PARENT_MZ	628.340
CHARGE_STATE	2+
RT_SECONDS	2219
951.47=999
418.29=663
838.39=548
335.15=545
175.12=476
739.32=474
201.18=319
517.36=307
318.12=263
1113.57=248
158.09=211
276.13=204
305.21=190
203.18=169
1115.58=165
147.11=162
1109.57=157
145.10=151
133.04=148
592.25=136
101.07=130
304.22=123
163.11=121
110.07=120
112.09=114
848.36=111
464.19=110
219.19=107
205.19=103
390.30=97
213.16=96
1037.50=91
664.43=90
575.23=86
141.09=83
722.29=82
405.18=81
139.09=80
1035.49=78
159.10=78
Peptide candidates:
* [iTRAQ8plex]-LVFQEC[Carbamidomethyl]R (prob. 99%)
PTMs: an iTRAQ 8-plex tag on the N-terminus and carbamidomethylation on C6
Elemental formula: C48[13C]7H90N15[15N]O15S
Theoretical neutral mass: 1254.6697 Da
Cleavages seen: 6 of 6
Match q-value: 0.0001
Neutral mass: 1254.665 Da
Residues whose order the peaks leave open: none
Fragment annotation:
175.12  y1
335.15  y2
464.19  y3
592.25  y4
739.32  y5
838.39  y6
418.29  b1
517.36  b2
664.43  b3
158.09  y1-NH3
318.12  y2-NH3
575.23  y4-NH3
722.29  y5-NH3
390.30  a1
276.13  internal FQ
405.18  internal FQE
101.07  immonium Q
112.09  immonium R-NH3
133.04  immonium C(cam)

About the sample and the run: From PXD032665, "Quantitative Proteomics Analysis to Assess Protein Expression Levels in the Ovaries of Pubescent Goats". The sample derives from Capra hircus. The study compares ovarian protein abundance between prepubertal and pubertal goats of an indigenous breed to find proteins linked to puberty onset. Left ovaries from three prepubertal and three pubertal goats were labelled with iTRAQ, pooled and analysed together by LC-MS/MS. Sample details: strain: Anhui white goat; material: ovary; itraq mix: prepubertal and pubertal ovaries. The protein sample was treated with trypsin for digestion. Spectra were acquired on Q Exactive HF.